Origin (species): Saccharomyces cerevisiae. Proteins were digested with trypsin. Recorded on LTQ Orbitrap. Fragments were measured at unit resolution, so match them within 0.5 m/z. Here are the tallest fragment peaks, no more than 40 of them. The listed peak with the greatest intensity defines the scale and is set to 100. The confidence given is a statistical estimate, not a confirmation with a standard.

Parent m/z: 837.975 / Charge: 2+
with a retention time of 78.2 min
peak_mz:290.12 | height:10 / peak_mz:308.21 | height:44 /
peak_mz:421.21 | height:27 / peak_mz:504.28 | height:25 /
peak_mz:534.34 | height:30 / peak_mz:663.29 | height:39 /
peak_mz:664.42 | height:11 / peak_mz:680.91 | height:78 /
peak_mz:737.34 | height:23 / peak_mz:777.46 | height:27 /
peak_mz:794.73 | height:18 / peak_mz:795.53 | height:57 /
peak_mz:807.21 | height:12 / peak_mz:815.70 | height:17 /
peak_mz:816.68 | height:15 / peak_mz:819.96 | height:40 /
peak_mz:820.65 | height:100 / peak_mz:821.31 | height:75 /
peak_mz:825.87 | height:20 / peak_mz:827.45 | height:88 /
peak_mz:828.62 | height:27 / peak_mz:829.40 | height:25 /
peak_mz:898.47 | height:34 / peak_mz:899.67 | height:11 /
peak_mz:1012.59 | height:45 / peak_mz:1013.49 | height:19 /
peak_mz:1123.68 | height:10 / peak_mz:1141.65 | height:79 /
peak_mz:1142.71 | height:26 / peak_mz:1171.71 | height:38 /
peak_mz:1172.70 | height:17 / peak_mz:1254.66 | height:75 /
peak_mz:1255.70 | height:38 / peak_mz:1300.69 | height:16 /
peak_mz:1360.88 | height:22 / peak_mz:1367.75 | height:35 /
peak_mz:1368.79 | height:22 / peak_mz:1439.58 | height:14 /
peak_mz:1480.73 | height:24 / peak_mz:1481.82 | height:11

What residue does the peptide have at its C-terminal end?
That is lysine (K).

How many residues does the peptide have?
15 amino acid residues.

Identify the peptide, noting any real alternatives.
GHLIIENAPLIEEVK - 99%

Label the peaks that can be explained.
290.12: b3-H2O, 308.21: b3, 421.21: b4, 504.28: y4, 534.34: b5, 663.29: b6, 664.42: b6 M+1, 777.46: b7, 827.45: y7, 828.62: y7 M+1, 898.47: y8, 1012.59: y9, 1013.49: y9 M+1, 1123.68: y10-H2O, 1141.65: y10, 1142.71: y10 M+1, 1171.71: b11, 1172.70: b11 M+1, 1254.66: y11, 1255.70: y11 M+1, 1300.69: b12, 1367.75: y12, 1368.79: y12 M+1, 1480.73: y13, 1481.82: y13 M+1

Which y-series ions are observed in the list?
y4, y7, y8, y9, y10, y11, y12 and y13.